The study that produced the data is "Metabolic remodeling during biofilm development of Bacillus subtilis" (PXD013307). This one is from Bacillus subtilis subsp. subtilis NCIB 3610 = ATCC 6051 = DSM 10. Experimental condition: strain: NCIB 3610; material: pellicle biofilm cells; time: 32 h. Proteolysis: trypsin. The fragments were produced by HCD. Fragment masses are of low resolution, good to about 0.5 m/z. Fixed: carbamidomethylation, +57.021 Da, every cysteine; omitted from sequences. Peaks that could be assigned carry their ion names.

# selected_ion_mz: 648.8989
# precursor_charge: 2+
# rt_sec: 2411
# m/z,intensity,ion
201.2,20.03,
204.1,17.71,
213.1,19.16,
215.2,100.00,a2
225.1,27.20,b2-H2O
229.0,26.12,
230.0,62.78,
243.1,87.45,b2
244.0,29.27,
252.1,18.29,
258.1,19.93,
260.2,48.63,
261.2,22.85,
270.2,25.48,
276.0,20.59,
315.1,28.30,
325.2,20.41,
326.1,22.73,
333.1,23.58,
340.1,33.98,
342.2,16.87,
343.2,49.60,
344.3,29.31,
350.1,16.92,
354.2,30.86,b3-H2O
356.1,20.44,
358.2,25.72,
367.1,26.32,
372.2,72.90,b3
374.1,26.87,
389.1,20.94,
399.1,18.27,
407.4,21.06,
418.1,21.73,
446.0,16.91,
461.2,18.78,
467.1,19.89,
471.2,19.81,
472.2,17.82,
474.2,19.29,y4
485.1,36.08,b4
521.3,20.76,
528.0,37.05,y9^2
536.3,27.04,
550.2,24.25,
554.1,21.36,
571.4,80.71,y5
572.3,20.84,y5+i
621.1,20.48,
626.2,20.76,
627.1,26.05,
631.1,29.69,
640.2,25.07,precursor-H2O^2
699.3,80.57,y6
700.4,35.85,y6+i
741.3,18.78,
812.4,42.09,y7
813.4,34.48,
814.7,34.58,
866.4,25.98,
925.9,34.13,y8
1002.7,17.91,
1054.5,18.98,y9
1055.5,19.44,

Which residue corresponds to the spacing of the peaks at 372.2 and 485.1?
A difference of 112.9 is observed; it matches leucine or isoleucine (L/I), residue mass 113.1.

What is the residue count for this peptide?
11 amino acid residues.

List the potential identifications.
EIELIKPSIVR (high)

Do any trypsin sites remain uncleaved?
No missed sites.

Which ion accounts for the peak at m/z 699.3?
m/z 699.3 is y6: the last 6 residues (KPSIVR), charge 1+.